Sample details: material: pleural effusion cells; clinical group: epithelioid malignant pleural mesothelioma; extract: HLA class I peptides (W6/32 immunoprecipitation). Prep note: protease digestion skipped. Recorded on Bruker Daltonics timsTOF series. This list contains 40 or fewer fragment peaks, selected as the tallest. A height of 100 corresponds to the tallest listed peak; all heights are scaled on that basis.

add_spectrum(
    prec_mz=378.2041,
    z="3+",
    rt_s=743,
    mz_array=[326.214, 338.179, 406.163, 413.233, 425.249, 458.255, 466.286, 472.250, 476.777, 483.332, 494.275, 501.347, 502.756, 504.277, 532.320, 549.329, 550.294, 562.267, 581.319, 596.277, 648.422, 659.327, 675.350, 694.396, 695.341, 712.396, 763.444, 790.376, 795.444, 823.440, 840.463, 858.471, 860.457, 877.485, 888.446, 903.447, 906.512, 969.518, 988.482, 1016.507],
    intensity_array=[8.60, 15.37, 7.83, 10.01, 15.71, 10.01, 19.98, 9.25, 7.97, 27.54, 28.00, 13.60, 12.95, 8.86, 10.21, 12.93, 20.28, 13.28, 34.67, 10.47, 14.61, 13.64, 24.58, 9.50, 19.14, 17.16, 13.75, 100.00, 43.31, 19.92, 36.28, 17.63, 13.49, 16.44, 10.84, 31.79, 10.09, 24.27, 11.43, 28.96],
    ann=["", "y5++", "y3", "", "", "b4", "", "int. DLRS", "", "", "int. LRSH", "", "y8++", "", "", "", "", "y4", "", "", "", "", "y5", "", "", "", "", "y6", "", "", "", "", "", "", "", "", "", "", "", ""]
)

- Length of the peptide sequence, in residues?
  9 residues.

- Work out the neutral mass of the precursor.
  Evaluating 3 × (m/z − 1.00728) gives 1131.590 Da.

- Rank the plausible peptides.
    KTIDLRSHY [very high]

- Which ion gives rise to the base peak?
  m/z 790.376 is identified as y6, representing the last 6 residues (DLRSHY), charge 1+.